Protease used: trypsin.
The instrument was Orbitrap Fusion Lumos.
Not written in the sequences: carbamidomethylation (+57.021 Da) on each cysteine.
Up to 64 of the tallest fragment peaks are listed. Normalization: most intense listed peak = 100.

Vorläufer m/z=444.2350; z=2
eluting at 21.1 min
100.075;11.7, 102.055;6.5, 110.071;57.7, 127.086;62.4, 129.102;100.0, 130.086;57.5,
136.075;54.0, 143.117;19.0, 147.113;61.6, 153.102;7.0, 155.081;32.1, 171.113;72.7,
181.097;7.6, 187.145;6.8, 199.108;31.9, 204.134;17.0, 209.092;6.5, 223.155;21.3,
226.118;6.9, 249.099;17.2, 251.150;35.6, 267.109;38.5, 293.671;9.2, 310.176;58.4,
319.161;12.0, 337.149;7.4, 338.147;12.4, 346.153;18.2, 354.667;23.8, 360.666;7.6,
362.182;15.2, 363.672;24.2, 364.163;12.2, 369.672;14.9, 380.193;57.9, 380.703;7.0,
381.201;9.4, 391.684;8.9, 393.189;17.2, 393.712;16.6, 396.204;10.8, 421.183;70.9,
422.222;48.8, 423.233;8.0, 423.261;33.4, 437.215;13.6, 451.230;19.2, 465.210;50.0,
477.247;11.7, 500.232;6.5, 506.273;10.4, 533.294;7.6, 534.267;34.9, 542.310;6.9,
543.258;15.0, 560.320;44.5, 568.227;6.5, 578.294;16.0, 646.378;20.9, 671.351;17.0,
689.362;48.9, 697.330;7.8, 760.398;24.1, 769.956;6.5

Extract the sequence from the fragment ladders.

Precursor record: m/z 444.2350 | charge 2+ | neutral mass 886.455 Da.

y series, read from the C-terminus, starting from water plus a proton (19.018):
y1 147.113: +128.095 = K
y2 310.176: +163.063 = Y
y3 423.261: +113.085 = L/I
y4 560.320: +137.059 = H
y5 689.362: +129.042 = E
y6 760.398: +71.036 = A
MH+ - last y ion: 127.06 = T with the terminal +26.02

Here is the b series, read from the N-terminus and starting from a proton (1.007):
b2 199.108: +198.101 = a gap that may be P + T (this step gives no order)
b4 465.210: +266.102 = a gap that may be E + H (this step gives no order)
b5 578.294: +113.084 = L/I
Last b ion to whole peptide (MH+, less water): 291.16 = a gap that may be K + Y (this step gives no order)

The matched peptide reads [Delta:H(2)C(2)]-TAEHLYK and has a calculated mass of 886.455 Da. Caveat: nothing in these steps tells L from I.

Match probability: 85%
Labelled peaks:
147.113	y_1
310.176	y_2
423.261	y_3
560.320	y_4
689.362	y_5
760.398	y_6
380.703	y_6++
199.108	b_2
465.210	b_4
578.294	b_5
129.102	y_1-H2O
130.086	y_1-NH3
542.310	y_4-H2O
671.351	y_5-H2O
181.097	b_2-H2O
100.075	a_1
171.113	a_2
437.215	a_4
223.155	internal HL-CO
249.099	internal EH-H2O
251.150	internal HL
267.109	internal EH
338.147	internal AEH
362.182	internal EHL-H2O
380.193	internal EHL
451.230	internal AEHL
543.258	internal EHLY
102.055	Imm-E
110.071	Imm-H
136.075	Imm-Y